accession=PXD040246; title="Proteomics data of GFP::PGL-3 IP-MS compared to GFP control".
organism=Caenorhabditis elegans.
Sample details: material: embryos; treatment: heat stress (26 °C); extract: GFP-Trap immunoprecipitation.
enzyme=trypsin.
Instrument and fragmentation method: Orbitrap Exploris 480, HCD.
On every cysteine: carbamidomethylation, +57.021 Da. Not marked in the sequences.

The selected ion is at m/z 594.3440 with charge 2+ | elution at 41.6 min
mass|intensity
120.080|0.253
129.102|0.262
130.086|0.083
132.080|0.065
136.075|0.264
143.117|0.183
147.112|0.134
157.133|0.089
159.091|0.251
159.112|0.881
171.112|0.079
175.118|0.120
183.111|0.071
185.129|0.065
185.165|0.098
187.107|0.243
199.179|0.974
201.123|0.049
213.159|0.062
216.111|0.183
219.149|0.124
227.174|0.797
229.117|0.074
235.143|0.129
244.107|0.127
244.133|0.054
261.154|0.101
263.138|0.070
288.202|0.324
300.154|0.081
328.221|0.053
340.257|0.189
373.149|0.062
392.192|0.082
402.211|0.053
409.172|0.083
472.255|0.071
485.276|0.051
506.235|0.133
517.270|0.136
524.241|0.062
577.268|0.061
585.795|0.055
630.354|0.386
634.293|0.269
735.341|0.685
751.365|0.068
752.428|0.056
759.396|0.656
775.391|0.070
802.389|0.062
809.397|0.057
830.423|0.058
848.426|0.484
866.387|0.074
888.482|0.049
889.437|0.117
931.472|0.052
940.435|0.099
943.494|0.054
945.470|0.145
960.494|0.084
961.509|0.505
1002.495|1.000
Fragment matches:
y1 +K 147.112
y3 +GG 261.154
y4 +M 392.192
y5 +N 506.235
y6 +A 577.268
y7 +G 634.293
y8 +T 735.341
y9 +L 848.426
y10 +I 961.509
b2 +LI 227.174
b3 +I 340.257
y1-H2O 129.102
y1-NH3 130.086
y2-NH3 187.107
y10-H2O 943.494
y10-H2O++ 472.255
a2 199.179
int ILT 328.221
Proposed peptides:
  LIILTGANMGGK (0.99)
Modified residues: none | Chemical formula: C52H94N14O15S | Calculated monoisotopic mass: 1186.6744 Da | Backbone bonds with an ion: 9 of 11 | Organism: Caenorhabditis elegans | Observed mass: 1186.673 Da